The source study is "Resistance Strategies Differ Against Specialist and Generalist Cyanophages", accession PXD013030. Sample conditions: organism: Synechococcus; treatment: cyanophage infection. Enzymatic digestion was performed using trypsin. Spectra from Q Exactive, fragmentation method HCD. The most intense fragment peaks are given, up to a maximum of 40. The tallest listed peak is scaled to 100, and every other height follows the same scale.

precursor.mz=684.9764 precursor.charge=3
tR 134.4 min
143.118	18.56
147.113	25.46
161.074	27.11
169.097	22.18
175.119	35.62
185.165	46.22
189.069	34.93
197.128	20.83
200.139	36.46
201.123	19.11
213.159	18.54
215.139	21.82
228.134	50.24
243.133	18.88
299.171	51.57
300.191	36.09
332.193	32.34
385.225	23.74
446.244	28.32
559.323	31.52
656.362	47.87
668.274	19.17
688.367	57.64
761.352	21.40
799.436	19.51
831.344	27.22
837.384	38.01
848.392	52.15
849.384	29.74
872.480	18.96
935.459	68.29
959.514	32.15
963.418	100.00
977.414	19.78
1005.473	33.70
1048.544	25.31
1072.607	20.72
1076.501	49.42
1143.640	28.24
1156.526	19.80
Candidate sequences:
  GMAGTGGPGYQIDC(cam)EINGQK, secure, 99%
Mods: carbamidomethylation on C14
Elemental formula: C84H133N25O31S2
Calculated monoisotopic mass: 2051.9041 Da
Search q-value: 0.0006
Measured neutral mass: 2051.907 Da
Residues whose order the peaks leave open: G1-M2, A3-G7, P8-Q11, I16-N17, G18-Q19
What each peak is: y1 147.113 | y3 332.193 | y5 559.323 | y6 688.367 | y7 848.392 | y8 963.418 | y9 1076.501 | y13²⁺ 761.352 | b2 189.069 | b11 977.414 | b10-H2O 831.344 | a2 161.074